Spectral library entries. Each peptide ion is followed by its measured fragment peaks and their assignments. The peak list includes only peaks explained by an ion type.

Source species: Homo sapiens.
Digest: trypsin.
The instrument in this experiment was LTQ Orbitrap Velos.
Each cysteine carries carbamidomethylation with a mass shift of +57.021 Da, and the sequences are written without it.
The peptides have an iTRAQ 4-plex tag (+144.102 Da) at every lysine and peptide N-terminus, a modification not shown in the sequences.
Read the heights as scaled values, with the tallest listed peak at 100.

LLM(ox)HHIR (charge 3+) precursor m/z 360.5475
110.071; 100 Imm-H
145.108; 38 whole tag
158.093; 9 y1-NH3
175.119; 43 y1
213.135; 40 y3++
258.194; 12 b1
281.664; 8 y4++
288.204; 31 y2
339.214; 26 p-CH4SO+++
425.263; 34 y3
454.318; 20 b3-CH4SO
Match probability: 95%

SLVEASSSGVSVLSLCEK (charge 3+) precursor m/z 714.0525
173.128; 9 int(LS-CO)
187.108; 10 int(VS)
201.123; 12 int(LS)
291.216; 100 y1
402.249; 9 y2-H2O
420.258; 15 y2
573.338; 31 b4
580.290; 53 y3
644.376; 33 b5
693.375; 27 y4
731.407; 15 b6
780.405; 58 y5
800.436; 21 b7-H2O
893.489; 26 y6
944.485; 14 b9-H2O
962.486; 9 b9
Match probability: 99%

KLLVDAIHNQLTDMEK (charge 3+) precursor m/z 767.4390
110.071; 100 Imm-H
243.109; 9 int(NQ)
252.109; 26 int(HN)
291.215; 64 y1
380.168; 7 int(HNQ)
402.247; 9 y2-H2O
417.307; 9 b1
420.258; 19 y2
429.289; 53 b5++
464.807; 62 b6++
521.350; 10 b7++
530.392; 15 b2
551.299; 64 y3
589.880; 28 b8++
621.801; 13 y9-NH3++
630.312; 36 y9++
643.475; 19 b3
646.902; 39 b9++
666.326; 28 y4
702.423; 8 b10-NH3++
710.931; 32 b10++
742.544; 18 b4
761.436; 8 p-H2O+++
761.766; 21 p-NH3+++
857.572; 53 b5
880.458; 28 y6
928.608; 45 b6
991.490; 8 y7-NH3
1008.515; 7 y7
1041.692; 33 b7
1122.559; 27 y8
1259.616; 7 y9
Match probability: 99%